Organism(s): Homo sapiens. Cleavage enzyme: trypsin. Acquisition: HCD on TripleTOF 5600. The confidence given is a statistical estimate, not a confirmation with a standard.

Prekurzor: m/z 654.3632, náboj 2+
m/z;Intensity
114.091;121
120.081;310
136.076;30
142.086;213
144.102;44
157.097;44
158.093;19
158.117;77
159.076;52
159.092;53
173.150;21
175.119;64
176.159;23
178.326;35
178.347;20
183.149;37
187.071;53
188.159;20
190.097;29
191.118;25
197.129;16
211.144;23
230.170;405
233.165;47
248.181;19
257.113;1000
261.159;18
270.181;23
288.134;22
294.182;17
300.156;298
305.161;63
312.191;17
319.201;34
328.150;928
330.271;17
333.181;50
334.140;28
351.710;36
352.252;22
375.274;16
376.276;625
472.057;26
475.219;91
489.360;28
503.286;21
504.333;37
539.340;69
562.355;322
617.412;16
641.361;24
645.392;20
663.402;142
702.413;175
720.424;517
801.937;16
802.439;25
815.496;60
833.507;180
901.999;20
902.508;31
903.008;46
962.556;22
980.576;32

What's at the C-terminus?
Lysine, i.e. K.

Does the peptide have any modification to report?
Yes, this peptide has acetylation on the N-terminus and a TMT 6/10/11-plex tag on K9.

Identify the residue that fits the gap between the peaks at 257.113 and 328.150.
Spacing 71.037 -> alanine (A), residue mass 71.037.

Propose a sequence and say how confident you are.
[Acetyl]-VDAFLGTWK[TMT6plex]
Match probability: 99%
Close rivals: -

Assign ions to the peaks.
y1 = 376.276, y2 = 562.355, y3 = 663.402, y4 = 720.424, y5 = 833.507, y6 = 980.576, b1 = 142.086, b2 = 257.113, b3 = 328.150, b4 = 475.219, y3-H2O = 645.392, y4-H2O = 702.413, y4-H2O++ = 351.710, y5-H2O = 815.496, a1 = 114.091, a3 = 300.156, int GT = 159.076, int DA = 187.071, int FL-CO = 233.165, int FL = 261.159, int TW = 288.134, int DAF = 334.140, imm(F) = 120.081, imm(W) = 159.092, tag ion = 230.170

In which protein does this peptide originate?
Fatty acid-binding protein, heart (FABP3, P05413), residues 2 to 10.

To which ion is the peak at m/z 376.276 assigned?
The signal at m/z 376.276 is annotated y1: the last residue (K), charge 1+.

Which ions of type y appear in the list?
y1, y2, y3, y4, y5 and y6.